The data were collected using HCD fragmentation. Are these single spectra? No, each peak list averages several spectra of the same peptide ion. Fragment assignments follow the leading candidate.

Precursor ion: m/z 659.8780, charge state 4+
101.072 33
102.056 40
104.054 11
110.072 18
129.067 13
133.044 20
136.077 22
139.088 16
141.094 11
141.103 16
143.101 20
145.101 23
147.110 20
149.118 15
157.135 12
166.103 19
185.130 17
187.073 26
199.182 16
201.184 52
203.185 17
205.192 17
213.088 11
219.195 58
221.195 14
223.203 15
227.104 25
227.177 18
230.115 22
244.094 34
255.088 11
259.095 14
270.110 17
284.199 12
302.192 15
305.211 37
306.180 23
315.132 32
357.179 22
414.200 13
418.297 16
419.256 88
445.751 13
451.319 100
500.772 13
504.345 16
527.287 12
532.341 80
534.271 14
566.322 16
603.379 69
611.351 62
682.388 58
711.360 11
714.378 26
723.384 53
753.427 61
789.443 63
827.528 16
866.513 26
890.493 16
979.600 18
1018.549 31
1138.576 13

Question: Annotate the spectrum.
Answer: imm(Q) = 101.072, imm(E) = 102.056, AG internal = 129.067, imm(C(cam)) = 133.044, LA-CO internal = 157.135, LA internal = 185.130, GE internal = 187.073, IL-CO internal = 199.182, IL internal = 227.177, TQ internal = 230.115, DQ internal = 244.094, AVI internal = 284.199, tag ion = 305.211, y2++ = 306.180, DQA internal = 315.132, QLD internal = 357.179, DQAV internal = 414.200, b1+ = 419.256, y1+ = 451.319, a2+ = 504.345, b2+ = 532.341, b3+ = 603.379, y2+ = 611.351, y3+ = 682.388, y4+ = 753.427, b5+ = 789.443, y5+ = 866.513, b6+ = 890.493, y6+ = 979.600, b7+ = 1018.549

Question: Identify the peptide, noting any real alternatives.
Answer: (itraq8)-NLAGETQLDQAVILIAAC(cam)K(itraq8)
ID confidence: very strong, 99%

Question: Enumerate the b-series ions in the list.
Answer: b1, b2, b3, b5, b6 and b7.